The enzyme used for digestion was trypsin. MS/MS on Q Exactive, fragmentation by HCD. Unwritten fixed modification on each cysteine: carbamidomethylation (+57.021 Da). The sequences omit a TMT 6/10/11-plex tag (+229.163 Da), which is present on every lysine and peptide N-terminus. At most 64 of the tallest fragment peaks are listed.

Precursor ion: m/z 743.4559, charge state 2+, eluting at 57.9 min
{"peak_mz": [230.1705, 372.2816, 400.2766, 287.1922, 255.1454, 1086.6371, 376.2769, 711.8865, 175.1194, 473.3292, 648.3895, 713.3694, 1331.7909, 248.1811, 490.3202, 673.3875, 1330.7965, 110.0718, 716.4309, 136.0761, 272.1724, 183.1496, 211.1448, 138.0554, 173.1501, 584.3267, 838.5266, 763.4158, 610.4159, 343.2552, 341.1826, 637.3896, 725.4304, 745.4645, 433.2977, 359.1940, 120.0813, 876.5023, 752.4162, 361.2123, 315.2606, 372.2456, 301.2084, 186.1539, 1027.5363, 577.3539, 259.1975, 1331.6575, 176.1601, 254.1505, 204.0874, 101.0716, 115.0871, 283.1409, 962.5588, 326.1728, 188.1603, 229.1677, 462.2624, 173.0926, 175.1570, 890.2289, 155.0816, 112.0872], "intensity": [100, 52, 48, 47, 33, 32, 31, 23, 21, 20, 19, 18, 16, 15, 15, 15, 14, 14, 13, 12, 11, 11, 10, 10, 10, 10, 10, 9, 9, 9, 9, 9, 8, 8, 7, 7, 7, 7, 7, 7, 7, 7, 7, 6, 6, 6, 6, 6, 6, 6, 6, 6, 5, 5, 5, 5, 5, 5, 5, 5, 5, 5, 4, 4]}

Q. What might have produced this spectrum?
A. {"GIPIIDASNK": "99%"}

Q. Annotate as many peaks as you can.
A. 230.1705 -> intact tag | 372.2816 -> a2 | 400.2766 -> b2 | 287.1922 -> b1 | 1086.6371 -> y8 | 376.2769 -> y1 | 648.3895 -> y4 | 490.3202 -> y2 | 838.5266 -> b6 | 763.4158 -> y5 | 610.4159 -> b4 | 876.5023 -> y6 | 577.3539 -> y3 | 259.1975 -> a1

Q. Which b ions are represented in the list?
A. b1, b2, b4 and b6.

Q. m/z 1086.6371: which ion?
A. m/z 1086.6371 = y8; the last 8 residues (PIIDASNK), charge 1+.

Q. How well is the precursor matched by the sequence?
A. From the calculated m/z, 743.4557, an error of +0.3 ppm follows.

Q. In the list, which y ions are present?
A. y1, y2, y3, y4, y5, y6 and y8.